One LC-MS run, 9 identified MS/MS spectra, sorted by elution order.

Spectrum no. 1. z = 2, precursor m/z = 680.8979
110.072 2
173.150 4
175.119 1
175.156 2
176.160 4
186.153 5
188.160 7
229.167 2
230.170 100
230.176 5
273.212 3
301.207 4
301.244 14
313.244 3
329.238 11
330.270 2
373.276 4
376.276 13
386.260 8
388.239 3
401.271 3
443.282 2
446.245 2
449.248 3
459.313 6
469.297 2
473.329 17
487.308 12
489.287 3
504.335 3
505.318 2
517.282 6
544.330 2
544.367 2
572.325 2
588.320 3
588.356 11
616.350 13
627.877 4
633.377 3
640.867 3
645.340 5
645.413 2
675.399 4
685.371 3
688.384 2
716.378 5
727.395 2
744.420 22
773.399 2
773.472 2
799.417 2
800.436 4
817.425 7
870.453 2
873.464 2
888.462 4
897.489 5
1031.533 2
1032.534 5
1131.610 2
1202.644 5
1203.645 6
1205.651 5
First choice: (+229.16)-ASEAGATAPK(+229.16)
Assignment confidence: 99%
Other contenders: none in contention
PTMs: a TMT 6/10/11-plex tag on the N-terminus and a TMT 6/10/11-plex tag on K10; Precursor error: +3.6 ppm; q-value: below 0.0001; Protein's organism: Homo sapiens; Observed mass: 1359.781 Da
Marked peaks: tag ion 230.170, a1 273.212, b1 301.207, y1 376.276, b2 388.239, y2 473.329, a3 489.287, b3 517.282, y3 544.367, b4 588.320, b5 645.340, y4 645.413, a6 688.384, b6 716.378, y6 773.472, b7-H2O 799.417, b7 817.425, b8-H2O 870.453, b8 888.462

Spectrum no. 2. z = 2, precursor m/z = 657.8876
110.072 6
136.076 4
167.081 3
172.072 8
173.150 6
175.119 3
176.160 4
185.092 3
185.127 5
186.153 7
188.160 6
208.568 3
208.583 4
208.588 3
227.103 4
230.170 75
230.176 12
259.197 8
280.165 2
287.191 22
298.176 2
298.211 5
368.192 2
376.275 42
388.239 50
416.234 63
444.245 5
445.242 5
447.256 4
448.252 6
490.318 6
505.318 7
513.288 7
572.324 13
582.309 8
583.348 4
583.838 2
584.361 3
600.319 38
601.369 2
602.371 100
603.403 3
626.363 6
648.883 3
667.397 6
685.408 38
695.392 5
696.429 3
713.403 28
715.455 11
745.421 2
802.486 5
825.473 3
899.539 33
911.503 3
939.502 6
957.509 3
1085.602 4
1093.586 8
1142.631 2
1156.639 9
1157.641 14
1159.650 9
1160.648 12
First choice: (+229.16)-GEPSLPEK(+229.16)
Assignment confidence: 99%
Other contenders: none in contention
PTMs: a TMT 6/10/11-plex tag on the N-terminus and a TMT 6/10/11-plex tag on K8; Precursor error: +0.7 ppm; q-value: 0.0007; Protein's organism: Homo sapiens; Observed mass: 1313.761 Da
Marked peaks: PS-H2O internal 167.081, PS internal 185.092, EP internal 227.103, tag ion 230.170, a1 259.197, PSL-H2O internal 280.165, b1 287.191, PSL internal 298.176, y1 376.275, a2 388.239, b2 416.234, y2 505.318, b3 513.288, a4 572.324, b4-H2O 582.309, y3-H2O 584.361, b4 600.319, y3 602.371, parent-H2O²⁺ 648.883, a5 685.408, b5-H2O 695.392, b5 713.403, y4 715.455, y5 802.486, y6 899.539, a7 911.503, b7 939.502

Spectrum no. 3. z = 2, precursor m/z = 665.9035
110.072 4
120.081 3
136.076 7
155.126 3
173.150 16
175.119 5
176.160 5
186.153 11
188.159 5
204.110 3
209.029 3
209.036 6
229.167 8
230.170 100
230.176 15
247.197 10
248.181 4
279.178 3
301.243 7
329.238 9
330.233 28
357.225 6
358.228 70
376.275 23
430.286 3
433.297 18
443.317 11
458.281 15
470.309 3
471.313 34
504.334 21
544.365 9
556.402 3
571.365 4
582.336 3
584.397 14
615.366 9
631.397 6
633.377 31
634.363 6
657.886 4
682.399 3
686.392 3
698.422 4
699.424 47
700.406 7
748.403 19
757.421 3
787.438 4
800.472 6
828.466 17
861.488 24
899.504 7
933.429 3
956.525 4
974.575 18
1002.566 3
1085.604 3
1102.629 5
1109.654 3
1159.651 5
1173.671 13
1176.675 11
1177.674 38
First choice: (+229.16)-VELESPAK(+229.16)
Assignment confidence: 90%
Other contenders: none in contention
PTMs: a TMT 6/10/11-plex tag on the N-terminus and a TMT 6/10/11-plex tag on K8; Precursor error: +1.1 ppm; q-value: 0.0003; Protein's organism: Homo sapiens; Observed mass: 1329.792 Da
Marked peaks: tag ion 230.170, a1 301.243, b1 329.238, y1 376.275, a2 430.286, b2 458.281, y3 544.365, b3 571.365, y4 631.397, b4-H2O 682.399, b4 700.406, b5 787.438, y7 1002.566

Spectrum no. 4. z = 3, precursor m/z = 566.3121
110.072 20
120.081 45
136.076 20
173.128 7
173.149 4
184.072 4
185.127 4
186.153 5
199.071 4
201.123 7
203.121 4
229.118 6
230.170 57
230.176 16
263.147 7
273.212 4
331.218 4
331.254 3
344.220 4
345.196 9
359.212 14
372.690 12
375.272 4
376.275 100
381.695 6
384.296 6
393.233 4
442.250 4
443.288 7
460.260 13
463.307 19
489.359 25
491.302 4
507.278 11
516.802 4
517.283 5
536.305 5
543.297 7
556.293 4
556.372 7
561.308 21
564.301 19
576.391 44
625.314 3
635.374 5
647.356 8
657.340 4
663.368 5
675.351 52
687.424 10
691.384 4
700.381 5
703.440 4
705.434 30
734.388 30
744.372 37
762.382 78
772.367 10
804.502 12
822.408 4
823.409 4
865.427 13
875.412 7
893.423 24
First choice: (+229.16)-ETTNSMVESIK(+229.16)
Assignment confidence: 99%
Other contenders: none in contention
PTMs: a TMT 6/10/11-plex tag on the N-terminus and a TMT 6/10/11-plex tag on K11; Precursor error: +1.5 ppm; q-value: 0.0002; Protein's organism: Homo sapiens; Observed mass: 1695.914 Da
Marked peaks: SI-CO internal 173.128, SI internal 201.123, VE internal 229.118, tag ion 230.170, a1 331.218, b1 359.212, y1 376.275, b2-H2O 442.250, b2 460.260, y2 489.359, b3-H2O 543.297, b3 561.308, y3 576.391, a4 647.356, b4-H2O 657.340, b4 675.351, y4-H2O 687.424, y4 705.434, a5 734.388, b5-H2O 744.372, b5 762.382, y5 804.502, a6 865.427, b6-H2O 875.412, b6 893.423

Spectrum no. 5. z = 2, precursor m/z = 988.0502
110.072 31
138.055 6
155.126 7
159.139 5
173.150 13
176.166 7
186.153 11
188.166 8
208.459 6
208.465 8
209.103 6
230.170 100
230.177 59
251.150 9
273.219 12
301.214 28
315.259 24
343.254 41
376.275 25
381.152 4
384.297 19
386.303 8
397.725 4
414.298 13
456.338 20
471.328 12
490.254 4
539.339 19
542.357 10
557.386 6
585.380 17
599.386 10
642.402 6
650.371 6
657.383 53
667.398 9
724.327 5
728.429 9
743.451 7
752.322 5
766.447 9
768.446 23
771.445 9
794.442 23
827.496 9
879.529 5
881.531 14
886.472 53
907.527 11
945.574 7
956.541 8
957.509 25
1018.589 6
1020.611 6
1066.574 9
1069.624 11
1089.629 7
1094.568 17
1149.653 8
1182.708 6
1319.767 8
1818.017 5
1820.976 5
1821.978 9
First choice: (+229.16)-LLEGEDAHLTQYK(+229.16)
Assignment confidence: 99%
Other contenders: none in contention
PTMs: a TMT 6/10/11-plex tag on the N-terminus and a TMT 6/10/11-plex tag on K13; Precursor error: +1.5 ppm; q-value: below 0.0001; Protein's organism: Homo sapiens; Observed mass: 1974.086 Da
Marked peaks: imm. H 110.072, tag ion 230.170, a1 315.259, b1 343.254, y1 376.275, b2 456.338, y2 539.339, a3 557.386, b3 585.380, b4 642.402, y3-NH3 650.371, y3 667.398, a5 743.451, y4 768.446, b5 771.445, y5 881.531, b6 886.472, b7 957.509, y6 1018.589, a8 1066.574, y7 1089.629, b8 1094.568

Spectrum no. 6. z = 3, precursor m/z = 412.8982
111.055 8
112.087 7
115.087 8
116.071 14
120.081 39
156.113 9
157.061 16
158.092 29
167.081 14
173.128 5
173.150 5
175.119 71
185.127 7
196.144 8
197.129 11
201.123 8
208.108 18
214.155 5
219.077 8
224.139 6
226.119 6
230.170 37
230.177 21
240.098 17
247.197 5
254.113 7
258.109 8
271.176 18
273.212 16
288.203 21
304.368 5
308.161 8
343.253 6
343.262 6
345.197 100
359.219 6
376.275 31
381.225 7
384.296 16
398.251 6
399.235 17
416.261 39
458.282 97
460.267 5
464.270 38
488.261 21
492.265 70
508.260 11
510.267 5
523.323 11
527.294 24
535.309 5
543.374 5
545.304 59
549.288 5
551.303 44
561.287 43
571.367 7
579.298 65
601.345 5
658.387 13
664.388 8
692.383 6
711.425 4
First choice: (+229.16)-DFSLEQLR
Assignment confidence: 99%
Other contenders: none in contention
PTMs: a TMT 6/10/11-plex tag on the N-terminus; Precursor error: +1.2 ppm; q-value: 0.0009; Protein's organism: Homo sapiens; Observed mass: 1235.673 Da
Marked peaks: imm. R-NH3 112.087, imm. F 120.081, y1-NH3 158.092, SL-CO internal 173.128, y1 175.119, SL internal 201.123, tag ion 230.170, EQ-H2O internal 240.098, EQ internal 258.109, y2-NH3 271.176, y2 288.203, b1 345.197, y3-H2O 398.251, y3-NH3 399.235, y3 416.261, a2 464.270, b2 492.265, y4-H2O 527.294, y4 545.304, a3 551.303, b3-H2O 561.287, b3 579.298, y5 658.387, a4 664.388, b4 692.383

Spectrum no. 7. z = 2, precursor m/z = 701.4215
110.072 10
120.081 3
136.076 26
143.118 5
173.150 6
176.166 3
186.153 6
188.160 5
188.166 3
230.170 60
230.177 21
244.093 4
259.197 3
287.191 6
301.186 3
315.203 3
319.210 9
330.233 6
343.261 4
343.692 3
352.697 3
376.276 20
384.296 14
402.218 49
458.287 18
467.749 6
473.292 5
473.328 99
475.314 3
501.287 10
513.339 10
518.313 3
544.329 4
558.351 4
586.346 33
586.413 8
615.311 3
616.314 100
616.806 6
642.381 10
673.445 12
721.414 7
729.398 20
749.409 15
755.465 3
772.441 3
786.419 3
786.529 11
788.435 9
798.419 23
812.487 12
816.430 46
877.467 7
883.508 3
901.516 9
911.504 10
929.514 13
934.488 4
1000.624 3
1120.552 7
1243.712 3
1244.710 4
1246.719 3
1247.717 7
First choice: (+229.16)-GDVDISLPK(+229.16)
Assignment confidence: 99%
Other contenders: none in contention
PTMs: a TMT 6/10/11-plex tag on the N-terminus and a TMT 6/10/11-plex tag on K9; Precursor error: +0.3 ppm; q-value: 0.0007; Protein's organism: Homo sapiens; Observed mass: 1400.828 Da
Marked peaks: tag ion 230.170, a1 259.197, b1 287.191, y1 376.276, b2 402.218, a3 473.292, y2 473.328, b3 501.287, y3 586.413, b4 616.314, y4 673.445, b5 729.398, y5 786.529, a6 788.435, b6-H2O 798.419, b6 816.430, a7 901.516, b7-H2O 911.504, b7 929.514, y7 1000.624

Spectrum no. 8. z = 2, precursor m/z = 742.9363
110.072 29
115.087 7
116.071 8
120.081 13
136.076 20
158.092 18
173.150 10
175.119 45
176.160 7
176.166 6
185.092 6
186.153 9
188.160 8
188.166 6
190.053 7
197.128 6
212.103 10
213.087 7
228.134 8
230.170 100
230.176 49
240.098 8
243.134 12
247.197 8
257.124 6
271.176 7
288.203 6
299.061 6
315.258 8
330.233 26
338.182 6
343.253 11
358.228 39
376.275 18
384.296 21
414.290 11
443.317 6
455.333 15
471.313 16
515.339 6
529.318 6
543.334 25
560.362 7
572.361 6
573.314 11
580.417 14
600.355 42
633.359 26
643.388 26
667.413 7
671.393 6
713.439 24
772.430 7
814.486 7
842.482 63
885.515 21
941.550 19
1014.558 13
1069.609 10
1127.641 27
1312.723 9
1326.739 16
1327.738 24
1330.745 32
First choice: (+229.16)-QLELEVQQLR
Assignment confidence: 99%
Other contenders: none in contention
PTMs: a TMT 6/10/11-plex tag on the N-terminus; Precursor error: +1.3 ppm; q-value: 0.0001; Protein's organism: Homo sapiens; Observed mass: 1483.858 Da
Marked peaks: y1-NH3 158.092, y1 175.119, tag ion 230.170, y2-NH3 271.176, y2 288.203, a1 330.233, b1 358.228, a2 443.317, b2 471.313, a3 572.361, b3 600.355, y5 643.388, b4 713.439, y6 772.430, a5 814.486, b5 842.482, y7 885.515, b6 941.550, y8 1014.558, b7 1069.609, y9 1127.641

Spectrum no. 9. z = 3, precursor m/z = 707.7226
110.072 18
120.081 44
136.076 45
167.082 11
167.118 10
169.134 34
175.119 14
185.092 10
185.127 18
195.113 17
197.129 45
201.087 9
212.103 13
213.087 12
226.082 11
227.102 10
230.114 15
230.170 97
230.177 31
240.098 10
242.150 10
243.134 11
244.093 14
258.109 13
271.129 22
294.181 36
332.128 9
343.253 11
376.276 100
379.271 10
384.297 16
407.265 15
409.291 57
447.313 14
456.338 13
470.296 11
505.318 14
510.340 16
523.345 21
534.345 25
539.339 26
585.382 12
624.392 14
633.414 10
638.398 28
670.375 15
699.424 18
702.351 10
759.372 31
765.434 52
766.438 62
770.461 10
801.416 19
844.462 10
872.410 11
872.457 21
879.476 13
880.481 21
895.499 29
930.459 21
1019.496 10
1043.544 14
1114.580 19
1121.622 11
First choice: (+229.16)-EVEDGLM(+15.99)LQDLVSAK(+229.16)
Assignment confidence: 99%
Other contenders: none in contention
PTMs: a TMT 6/10/11-plex tag on the N-terminus, oxidation on M7 and a TMT 6/10/11-plex tag on K15; Precursor error: +0.9 ppm; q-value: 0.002; Protein's organism: Homo sapiens; Observed mass: 2120.146 Da
Marked peaks: tag ion 230.170, y1 376.276, y2 447.313, y3 534.345, y4 633.414, b4 702.351, b5 759.372, a6 844.462, b6 872.457, b7 1019.496

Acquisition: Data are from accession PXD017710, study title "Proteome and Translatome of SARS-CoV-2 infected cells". Sample organism: Homo sapiens. Recorded for this sample: run type: fraction series; material: cells; fraction: 3. The protease here was trypsin. Instrument and fragmentation method: Q Exactive HF, HCD.